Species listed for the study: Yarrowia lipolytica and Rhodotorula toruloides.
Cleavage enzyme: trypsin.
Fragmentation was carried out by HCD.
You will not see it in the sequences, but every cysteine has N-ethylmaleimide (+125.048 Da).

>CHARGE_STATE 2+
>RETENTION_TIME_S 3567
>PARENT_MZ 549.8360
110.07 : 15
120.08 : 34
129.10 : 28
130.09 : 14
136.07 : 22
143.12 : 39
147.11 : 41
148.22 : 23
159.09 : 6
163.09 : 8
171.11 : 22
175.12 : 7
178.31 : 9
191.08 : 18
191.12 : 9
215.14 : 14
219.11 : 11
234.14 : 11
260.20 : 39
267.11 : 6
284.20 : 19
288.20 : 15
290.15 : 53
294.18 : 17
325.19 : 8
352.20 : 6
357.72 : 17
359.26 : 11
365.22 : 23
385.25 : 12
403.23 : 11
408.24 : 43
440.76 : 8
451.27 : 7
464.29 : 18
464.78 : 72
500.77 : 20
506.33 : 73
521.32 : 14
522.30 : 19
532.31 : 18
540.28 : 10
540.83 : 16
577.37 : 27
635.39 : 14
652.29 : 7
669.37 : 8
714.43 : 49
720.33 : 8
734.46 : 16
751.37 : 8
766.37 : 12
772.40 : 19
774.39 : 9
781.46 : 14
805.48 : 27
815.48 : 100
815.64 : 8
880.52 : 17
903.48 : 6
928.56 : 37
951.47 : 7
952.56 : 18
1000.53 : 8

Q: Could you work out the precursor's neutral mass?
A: That works out to 1097.657 Da: (m/z − 1.00728) × 2.

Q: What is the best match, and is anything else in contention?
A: GLITHIVAFK
Confidence in the match: 0.99

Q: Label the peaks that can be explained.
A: H immonium 110.07, F immonium 120.08, y1-H2O+ 129.10, y1-NH3+ 130.09, a2+ 143.12, y1+ 147.11, b2+ 171.11, int AF-CO 191.12, int IT 215.14, int AF 219.11, b3+ 284.20, y2+ 294.18, int ITH 352.20, y6++ 357.72, y3+ 365.22, b4+ 385.25, y7++ 408.24, int THIV 451.27, y4+ 464.29, y8++ 464.78, y9++ 521.32, b5+ 522.30, p-H2O++ 540.83, y5+ 577.37, b6+ 635.39, y6+ 714.43, b7+ 734.46, y7+ 815.48, y8+ 928.56, b9+ 952.56